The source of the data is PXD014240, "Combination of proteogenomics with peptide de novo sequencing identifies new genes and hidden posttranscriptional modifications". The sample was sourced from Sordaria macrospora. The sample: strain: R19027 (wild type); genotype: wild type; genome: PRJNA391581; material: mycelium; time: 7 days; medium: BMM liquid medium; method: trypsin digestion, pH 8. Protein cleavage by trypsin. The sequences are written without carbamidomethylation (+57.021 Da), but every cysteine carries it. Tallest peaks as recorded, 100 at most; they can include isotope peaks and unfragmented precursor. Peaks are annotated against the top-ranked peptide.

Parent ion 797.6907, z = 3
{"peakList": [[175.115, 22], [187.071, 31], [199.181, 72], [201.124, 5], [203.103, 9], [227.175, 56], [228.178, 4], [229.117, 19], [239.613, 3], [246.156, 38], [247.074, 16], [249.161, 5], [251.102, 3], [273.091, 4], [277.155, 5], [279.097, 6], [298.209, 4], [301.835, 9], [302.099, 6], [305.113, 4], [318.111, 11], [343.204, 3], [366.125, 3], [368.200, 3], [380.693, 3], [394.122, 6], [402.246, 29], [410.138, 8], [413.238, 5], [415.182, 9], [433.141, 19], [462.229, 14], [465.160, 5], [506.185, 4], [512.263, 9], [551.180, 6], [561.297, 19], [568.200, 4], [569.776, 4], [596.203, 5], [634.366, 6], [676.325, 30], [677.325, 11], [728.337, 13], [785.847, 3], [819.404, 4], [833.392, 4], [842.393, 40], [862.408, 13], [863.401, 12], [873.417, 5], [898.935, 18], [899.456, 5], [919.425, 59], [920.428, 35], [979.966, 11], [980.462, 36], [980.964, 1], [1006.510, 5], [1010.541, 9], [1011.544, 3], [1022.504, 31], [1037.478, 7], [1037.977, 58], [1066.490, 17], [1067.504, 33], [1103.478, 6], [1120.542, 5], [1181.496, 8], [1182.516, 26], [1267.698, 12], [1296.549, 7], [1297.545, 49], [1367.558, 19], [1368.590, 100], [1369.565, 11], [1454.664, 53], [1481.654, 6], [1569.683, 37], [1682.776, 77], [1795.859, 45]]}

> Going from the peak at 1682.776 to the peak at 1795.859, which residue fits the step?
The distance between the peaks is 113.083, which fits the residue mass of leucine or isoleucine (L/I), 113.084.

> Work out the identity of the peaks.
187.07 = b2 | 318.11 = b3 | 402.25 = y3 | 410.14 = int. MDY | 433.14 = b4 | 596.20 = b5 | 819.40 = y6-NH3 | 979.97 = y15++ | 1037.48 = y16++ | 1454.66 = y11 | 1569.68 = y12 | 1682.78 = y13 | 1795.86 = y14

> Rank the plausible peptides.
DAMDYILDTTDDWYRDQVR
P(correct): 99%
Probably co-isolated: ILADDFGWDVTDAR, 2+, precursor 797.38. Ions: 227.18 = b2 | 246.16 = y2 | 413.24 = b4 | 462.23 = y4 | 561.30 = y5 | 676.33 = y6 | 862.41 = y7 | 919.43 = y8 | 1066.49 = y9 | 1296.55 = y11